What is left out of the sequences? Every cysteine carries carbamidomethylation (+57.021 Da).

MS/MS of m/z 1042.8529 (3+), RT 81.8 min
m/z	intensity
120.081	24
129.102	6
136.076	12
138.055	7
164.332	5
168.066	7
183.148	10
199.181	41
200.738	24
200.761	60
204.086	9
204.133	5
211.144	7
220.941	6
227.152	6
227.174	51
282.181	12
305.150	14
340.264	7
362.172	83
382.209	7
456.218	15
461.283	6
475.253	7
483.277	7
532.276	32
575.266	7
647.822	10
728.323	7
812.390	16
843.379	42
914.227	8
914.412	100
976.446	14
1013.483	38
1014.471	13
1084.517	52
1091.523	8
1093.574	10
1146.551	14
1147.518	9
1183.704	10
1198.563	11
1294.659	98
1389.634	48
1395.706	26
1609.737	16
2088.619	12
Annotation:
456.218,y(4)
843.379,y(7)
914.412,y(8)
1013.483,y(9)
1084.517,y(10)
1294.659,y(12)
647.822,y(12)^2
1395.706,y(13)
227.174,b(2)
340.264,b(3)
129.102,y(1)-18
199.181,a(2)
183.148,PL-28 internal
211.144,PL internal
282.181,PLA internal
120.081,F immonium
Match: LLLSNGANQSLATEDGFTPLAVAMQQGHDK
Chance of being right: 0.90
Mods: none
Chemical formula: C134H216N38O46S
Precursor mass error: -2.7 ppm
Backbone bonds with an ion: 9 of 29
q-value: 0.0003
Source protein: Ankyrin-3-like isoform X1 (LOC113218745, A0A7M7L2W7)
Organism: Apis mellifera
Observed mass: 3125.537 Da
Order taken from the database: S4-F17, P19-L20, M24-Q26, G27-K30

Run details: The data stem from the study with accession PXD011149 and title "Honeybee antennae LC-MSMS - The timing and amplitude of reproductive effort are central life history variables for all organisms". The biological material was derived from Apis mellifera. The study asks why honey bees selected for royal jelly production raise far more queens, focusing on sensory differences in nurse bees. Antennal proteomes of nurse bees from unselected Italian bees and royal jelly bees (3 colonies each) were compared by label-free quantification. Enzymatic digestion was performed using trypsin. Measurements were performed with Q Exactive as the instrument.